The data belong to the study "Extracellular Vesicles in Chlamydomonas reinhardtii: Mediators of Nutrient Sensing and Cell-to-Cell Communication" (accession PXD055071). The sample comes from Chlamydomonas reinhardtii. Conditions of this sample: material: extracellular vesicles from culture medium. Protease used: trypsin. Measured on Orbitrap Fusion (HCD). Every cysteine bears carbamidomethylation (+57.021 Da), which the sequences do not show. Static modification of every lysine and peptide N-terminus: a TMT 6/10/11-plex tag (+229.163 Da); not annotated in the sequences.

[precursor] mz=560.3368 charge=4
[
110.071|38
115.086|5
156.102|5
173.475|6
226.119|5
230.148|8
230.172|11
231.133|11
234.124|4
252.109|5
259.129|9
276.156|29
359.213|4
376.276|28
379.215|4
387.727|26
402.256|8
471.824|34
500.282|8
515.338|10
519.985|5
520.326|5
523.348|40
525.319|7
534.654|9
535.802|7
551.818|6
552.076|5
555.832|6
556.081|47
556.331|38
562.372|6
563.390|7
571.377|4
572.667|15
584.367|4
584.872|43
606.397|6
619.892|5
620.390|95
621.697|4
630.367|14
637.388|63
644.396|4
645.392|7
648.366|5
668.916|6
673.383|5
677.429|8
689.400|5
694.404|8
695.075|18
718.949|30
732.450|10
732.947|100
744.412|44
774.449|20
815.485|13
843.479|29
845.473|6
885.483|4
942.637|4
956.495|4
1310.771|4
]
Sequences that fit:
  EIIKPEAPQHNFK [confident, 99%]
Modified residues: only the fixed ones | Theoretical neutral mass: 2237.3141 Da | Precursor error: +1.8 ppm | Explained intensity: 64% | Bond coverage: 9 of 12 | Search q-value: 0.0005 | Measured neutral mass: 2237.318 Da | Order not fixed by the main ion series: I2-K4, P5-E6
Peak identities:
imm. H: 110.071
int(PQ): 226.119
tag ion: 230.172
int(HN): 252.109
b1: 359.213
y1: 376.276
y4-NH3 2+: 379.215
y4 2+: 387.727
b4 2+: 471.824
y6 2+: 500.282
y2: 523.348
b10 3+: 534.654
y7 2+: 535.802
precursor-H2O 4+: 555.832
precursor-NH3 4+: 556.081
precursor-NH3 4+ isotope: 556.331
b11 3+: 572.667
b6 2+: 584.872
b7 2+: 620.390
y3: 637.388
b8 2+: 668.916
b9 2+: 732.947
y4: 774.449
y5-NH3: 885.483
b4: 942.637